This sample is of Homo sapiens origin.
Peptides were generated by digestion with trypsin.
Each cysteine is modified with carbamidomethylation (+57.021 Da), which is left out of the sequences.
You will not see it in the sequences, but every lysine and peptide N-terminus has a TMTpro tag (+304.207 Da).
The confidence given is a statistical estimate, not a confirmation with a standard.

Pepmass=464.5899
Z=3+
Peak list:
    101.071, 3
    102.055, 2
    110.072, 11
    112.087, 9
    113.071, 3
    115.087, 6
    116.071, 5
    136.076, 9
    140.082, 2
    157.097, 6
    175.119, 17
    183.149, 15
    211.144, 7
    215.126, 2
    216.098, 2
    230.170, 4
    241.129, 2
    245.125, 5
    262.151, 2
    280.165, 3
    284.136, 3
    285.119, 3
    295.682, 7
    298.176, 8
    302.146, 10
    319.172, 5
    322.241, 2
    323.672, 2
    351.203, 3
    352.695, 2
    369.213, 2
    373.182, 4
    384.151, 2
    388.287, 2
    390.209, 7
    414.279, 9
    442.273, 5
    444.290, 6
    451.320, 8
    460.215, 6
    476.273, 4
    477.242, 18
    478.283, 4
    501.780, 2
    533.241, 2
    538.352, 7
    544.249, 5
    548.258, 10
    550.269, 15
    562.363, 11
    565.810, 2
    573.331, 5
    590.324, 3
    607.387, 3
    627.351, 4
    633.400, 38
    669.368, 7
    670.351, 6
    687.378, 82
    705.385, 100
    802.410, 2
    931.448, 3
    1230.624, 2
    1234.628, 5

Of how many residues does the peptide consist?
10 residues.

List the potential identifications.
#1 REDPISAGSR: 99%

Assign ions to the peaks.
[(175.12, "y1"), (262.15, "y2"), (319.17, "y3"), (390.21, "y4"), (477.24, "y5"), (590.32, "y6"), (687.38, "y7"), (802.41, "y8"), (931.45, "y9"), (295.68, "b2^2"), (705.39, "b3"), (501.78, "b6^2"), (565.81, "b8^2"), (245.13, "y2-NH3"), (302.15, "y3-NH3"), (373.18, "y4-NH3"), (460.22, "y5-NH3"), (669.37, "y7-H2O"), (670.35, "y7-NH3"), (573.33, "b2-NH3"), (562.36, "a2"), (183.15, "int(PI-CO)"), (211.14, "int(PI)"), (216.10, "int(SAG)"), (280.17, "int(PIS-H2O)"), (298.18, "int(PIS)"), (369.21, "int(PISA)"), (102.06, "immonium E"), (112.09, "immonium R-NH3")]

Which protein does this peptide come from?
G protein-regulated inducer of neurite outgrowth 1 (GPRIN1, Q7Z2K8), residues 463 to 472.

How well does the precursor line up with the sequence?
Using the theoretical m/z of 464.5903, one obtains an error of -0.8 ppm.

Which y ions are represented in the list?
y1, y2, y3, y4, y5, y6, y7, y8 and y9.

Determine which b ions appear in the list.
b2, b3, b6 and b8.